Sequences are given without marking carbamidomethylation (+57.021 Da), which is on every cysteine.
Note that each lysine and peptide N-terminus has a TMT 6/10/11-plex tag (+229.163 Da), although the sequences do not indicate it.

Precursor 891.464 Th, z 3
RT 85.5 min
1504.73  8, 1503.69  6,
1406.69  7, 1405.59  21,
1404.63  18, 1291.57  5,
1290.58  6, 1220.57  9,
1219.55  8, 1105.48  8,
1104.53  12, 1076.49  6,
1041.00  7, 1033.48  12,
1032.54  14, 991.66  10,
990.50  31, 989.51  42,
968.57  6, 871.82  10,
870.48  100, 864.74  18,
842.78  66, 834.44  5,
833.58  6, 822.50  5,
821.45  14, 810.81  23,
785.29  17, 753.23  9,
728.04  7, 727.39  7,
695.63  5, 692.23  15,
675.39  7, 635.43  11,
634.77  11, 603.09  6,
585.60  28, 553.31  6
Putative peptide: M[Oxidation]VQAPIFHVNADDPEAVAFVTR
ID confidence: very strong
Elemental formula: C117[13C]4H187N30[15N]O35S; Monoisotopic mass: 2671.3631 Da; Share of listed intensity explained: 53%; Cleavages seen: 9 of 21; From protein: 2-oxoglutarate dehydrogenase E1 component (sucA, P0AFG5); Organism: Escherichia coli; Neutral mass: 2671.370 Da; Residues whose order the peaks leave open: M1-F7, P14-V17, F19-R22
Fragment annotation: 989.51 is y9 | 1104.53 is y10 +D | 1219.55 is y11 +D | 1290.58 is y12 +A | 1404.63 is y13 +N | 1503.69 is y14 +V | 1032.54 is b7 | 585.60 is b8 2+ +H | 634.77 is b9 2+ +V | 727.39 is b11 2+ +NA | 785.29 is b12 2+ +D | 842.78 is b13 2+ +D | 1041.00 is b17 2+ | 1076.49 is b18 2+ +A | 833.58 is b13-H2O 2+ | 692.23 is y6 or b10 2+ | 990.50 is y9 isotope | 1033.48 is b7 isotope | 1105.48 is y10 isotope | 1291.57 is y12 isotope

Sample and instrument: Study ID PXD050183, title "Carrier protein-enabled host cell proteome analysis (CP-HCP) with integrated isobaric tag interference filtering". organism=Escherichia coli. The sample: strain: DH5-alpha; material: cell lysate digest; medium: LB broth. Protein cleavage by trypsin. MS2 spectra: CID, acquired on Orbitrap Fusion. Low-resolution MS/MS; allow 0.5 m/z on fragment masses.